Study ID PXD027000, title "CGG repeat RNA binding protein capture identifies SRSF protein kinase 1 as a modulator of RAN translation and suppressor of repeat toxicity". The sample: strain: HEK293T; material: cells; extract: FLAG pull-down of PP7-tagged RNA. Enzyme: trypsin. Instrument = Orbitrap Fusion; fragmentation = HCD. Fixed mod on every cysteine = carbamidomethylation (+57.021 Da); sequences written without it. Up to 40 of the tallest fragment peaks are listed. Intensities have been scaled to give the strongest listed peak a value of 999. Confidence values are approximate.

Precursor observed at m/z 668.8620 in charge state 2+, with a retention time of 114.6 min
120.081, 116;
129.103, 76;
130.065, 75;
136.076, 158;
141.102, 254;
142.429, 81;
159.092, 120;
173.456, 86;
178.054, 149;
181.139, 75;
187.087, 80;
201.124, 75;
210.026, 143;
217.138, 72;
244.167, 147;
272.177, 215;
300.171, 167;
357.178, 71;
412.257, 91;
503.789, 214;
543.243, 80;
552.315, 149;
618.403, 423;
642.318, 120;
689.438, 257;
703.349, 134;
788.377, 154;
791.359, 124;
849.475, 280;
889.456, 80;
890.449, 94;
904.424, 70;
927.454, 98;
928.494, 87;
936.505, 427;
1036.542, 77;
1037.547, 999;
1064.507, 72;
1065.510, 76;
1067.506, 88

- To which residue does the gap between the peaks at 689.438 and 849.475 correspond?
  Taking the difference yields 160.037, in agreement with cysteine (C) with carbamidomethylation, residue mass 160.031.

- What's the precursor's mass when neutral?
  1335.709 Da [(m/z − 1.00728) × 2].

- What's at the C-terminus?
  Arginine, R.

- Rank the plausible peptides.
  LWTSCAPLNIR[Label:13C(6)] 99%

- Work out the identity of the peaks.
    159.092 immonium W
  181.139 y1
  272.177 a2
  300.171 b2
  618.403 y5
  689.438 y6
  849.475 y7
  936.505 y8
  1037.547 y9

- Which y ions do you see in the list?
  y1, y5, y6, y7, y8 and y9.

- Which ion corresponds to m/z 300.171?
  The signal at m/z 300.171 corresponds to b2, namely the first 2 residues (LW), charge 1+.